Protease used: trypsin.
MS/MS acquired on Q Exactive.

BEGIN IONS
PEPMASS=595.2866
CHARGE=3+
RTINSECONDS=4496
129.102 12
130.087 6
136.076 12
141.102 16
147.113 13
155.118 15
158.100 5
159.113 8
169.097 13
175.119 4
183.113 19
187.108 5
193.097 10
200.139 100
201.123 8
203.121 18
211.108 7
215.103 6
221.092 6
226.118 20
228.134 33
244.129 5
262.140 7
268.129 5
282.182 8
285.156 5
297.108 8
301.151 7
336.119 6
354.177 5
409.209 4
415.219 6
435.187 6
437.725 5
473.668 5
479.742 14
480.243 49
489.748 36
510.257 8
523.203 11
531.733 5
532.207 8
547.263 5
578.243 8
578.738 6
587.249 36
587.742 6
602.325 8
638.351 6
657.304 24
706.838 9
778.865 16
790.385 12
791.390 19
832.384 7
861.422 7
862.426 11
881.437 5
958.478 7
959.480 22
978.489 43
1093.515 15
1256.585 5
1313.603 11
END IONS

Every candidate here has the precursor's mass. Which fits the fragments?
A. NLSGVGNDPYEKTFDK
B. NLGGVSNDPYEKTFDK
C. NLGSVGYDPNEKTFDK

Select C (NLGSVGYDPNEKTFDK). How many b and y ions does each candidate match? 11 for A, 9 for B and 17 for C.

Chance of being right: 0.99
Labelled peaks:
129.10	y1-H2O
130.09	y1-NH3
136.08	imm Y
147.11	y1
159.11	int(SV-CO)
169.10	int(SV-H2O)
187.11	int(SV)
193.10	int(GY-CO)
200.14	a2
211.11	b2-NH3
221.09	int(GY)
228.13	b2
244.13	y2-H2O
262.14	y2
268.13	b3-NH3
285.16	b3
301.15	int(GSVG)
336.12	int(GYD)
354.18	b4-H2O
409.21	y3
435.19	int(VGYD)
489.75	y8++
510.26	y4
547.26	y9++
638.35	y5
657.30	y11++
706.84	y12++
778.87	y14++
881.44	y7
978.49	y8
1093.52	y9
1256.59	y10
1313.60	y11
Apparently also in the isolation window: MVPAGMGAGLER (2+), giving y1 175.12, y6 602.33, y8 790.39, y9 861.42, y10 958.48